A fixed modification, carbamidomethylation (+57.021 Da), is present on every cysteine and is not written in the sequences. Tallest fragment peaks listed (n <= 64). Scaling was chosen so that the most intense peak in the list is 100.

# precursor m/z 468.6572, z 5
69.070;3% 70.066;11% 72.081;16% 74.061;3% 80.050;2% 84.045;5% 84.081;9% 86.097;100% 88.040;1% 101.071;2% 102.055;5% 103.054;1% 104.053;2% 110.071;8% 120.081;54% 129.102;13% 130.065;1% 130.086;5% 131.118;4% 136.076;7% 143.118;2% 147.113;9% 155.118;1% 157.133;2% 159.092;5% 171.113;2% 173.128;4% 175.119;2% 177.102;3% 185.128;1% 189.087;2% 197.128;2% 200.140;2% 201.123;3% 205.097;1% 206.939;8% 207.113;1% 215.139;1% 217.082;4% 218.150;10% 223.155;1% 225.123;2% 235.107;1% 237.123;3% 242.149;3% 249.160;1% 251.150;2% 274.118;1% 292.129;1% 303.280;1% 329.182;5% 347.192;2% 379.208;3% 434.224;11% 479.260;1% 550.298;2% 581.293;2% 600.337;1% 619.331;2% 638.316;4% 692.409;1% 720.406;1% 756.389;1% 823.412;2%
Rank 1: LQHLLDHPRHVEILGFSEAK (prob. 90%)
PTMs: none; Monoisotopic mass: 2338.2546 Da; Mass error: -2.1 ppm; Matched intensity: 84%; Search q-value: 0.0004; Source protein: NACHT, LRR and PYD domains-containing protein 3 (Nlrp3, Q8R4B8); Location: 354-373; Organism: Mus musculus; Order not shown by the fragments: L1-Q2, L4-D6, H7-L14
Interpreted peaks: 86.097 = immonium L/I, 120.081 = immonium F, 72.081 = immonium V, 129.102 = y1-H2O, 70.066 = immonium P, 434.224 = y4, 218.150 = y2, 147.113 = y1, 84.081 = immonium K-NH3, 110.071 = immonium H, 102.055 = immonium E, 130.086 = y1-NH3, 84.045 = immonium E-H2O, 329.182 = y3-H2O, 638.316 = y6, 217.082 = int. SE, 379.208 = b3, 177.102 = int. GF-CO, 242.149 = b2, 201.123 = y2-NH3, 74.061 = y1++, 143.118 = int. LG-CO, 189.087 = int. SE-CO, 225.123 = b2-NH3, 251.150 = int. HL, 200.140 = y2-H2O, 581.293 = y5, 619.331 = int. PRHVE, 347.192 = y3, 101.071 = immonium Q, 171.113 = int. LG, 692.409 = a6, 88.040 = immonium D, 292.129 = int. GFS, 235.107 = int. FS, 720.406 = b6, 207.113 = int. FS-CO, 274.118 = int. GFS-H2O, 479.260 = int. HLLD, 223.155 = int. HL-CO, 205.097 = int. GF

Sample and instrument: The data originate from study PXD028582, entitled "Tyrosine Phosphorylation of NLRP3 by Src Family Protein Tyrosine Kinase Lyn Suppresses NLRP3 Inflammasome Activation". This one is from Mus musculus. Proteolytic enzyme: trypsin. The data come from Q Exactive HF.